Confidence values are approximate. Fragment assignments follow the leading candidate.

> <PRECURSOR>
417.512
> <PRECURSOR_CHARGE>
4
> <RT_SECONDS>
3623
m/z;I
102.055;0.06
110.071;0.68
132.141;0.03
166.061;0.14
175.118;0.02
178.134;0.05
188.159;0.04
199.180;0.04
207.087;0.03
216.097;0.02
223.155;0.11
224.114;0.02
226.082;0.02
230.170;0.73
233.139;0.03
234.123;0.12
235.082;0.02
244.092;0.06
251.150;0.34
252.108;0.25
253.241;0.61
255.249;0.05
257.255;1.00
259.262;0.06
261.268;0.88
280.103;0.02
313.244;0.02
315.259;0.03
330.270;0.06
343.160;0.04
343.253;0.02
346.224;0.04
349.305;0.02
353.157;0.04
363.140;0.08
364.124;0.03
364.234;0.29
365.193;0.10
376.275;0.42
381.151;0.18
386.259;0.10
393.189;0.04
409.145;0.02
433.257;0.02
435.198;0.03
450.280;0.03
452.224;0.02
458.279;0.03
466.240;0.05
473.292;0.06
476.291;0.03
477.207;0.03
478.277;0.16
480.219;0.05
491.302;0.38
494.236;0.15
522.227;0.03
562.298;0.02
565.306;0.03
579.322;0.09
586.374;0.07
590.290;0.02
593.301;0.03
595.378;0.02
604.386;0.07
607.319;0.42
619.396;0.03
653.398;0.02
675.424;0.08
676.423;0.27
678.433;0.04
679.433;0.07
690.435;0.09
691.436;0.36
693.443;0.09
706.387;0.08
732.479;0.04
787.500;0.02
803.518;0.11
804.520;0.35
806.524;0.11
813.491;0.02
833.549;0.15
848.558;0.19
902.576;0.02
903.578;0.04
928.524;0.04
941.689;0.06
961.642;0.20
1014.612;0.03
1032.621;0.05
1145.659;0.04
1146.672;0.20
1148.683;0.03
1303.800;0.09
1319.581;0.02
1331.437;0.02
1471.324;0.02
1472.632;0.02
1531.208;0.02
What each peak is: y1 376.275; y2 491.302; y3 848.558; y4 961.642; y6^2 595.378; y7 1303.800; b3 364.234; b4 478.277; b5 607.319; b6 706.387; y2-H2O 473.292; y6-H2O^2 586.374; b3-H2O 346.224; b5-NH3 590.290; a2 199.180; a4 450.280; a5 579.322; int(NEV) 343.160; int(HNE-H2O) 363.140; int(LHN) 365.193; int(HNE) 381.151; int(HNEV) 480.219; int(LHNE) 494.236; imm. E 102.055; imm. H 110.071; intact tag 230.170
Best match: ILHNEVLK(+229.16)DK(+229.16)
Est. probability: 85%
Next best: IHLNEVLK(+229.16)DK(+229.16) [15%]
Mods: a TMT 6/10/11-plex tag on K8 and a TMT 6/10/11-plex tag on K10
Chemical formula: C70[13C]8H133N17[15N]2O20
Explained intensity: 39%
Bonds covered: 7 of 9
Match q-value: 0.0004

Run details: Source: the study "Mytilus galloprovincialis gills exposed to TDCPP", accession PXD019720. Derived from Mytilus galloprovincialis. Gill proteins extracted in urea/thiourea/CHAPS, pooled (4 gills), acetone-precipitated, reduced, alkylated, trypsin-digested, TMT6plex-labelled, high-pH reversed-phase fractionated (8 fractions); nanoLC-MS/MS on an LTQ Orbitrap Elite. Sample conditions: run type: fraction series; material: gills; mixed conditions: control, solvent control (acetone) and TDCPP 10 µg/L at 7 and 28 days; extract: high pH reversed-phase peptide fraction; fraction: fraction 5. Proteins were subjected to digestion with trypsin. The instrument used was LTQ Orbitrap Elite.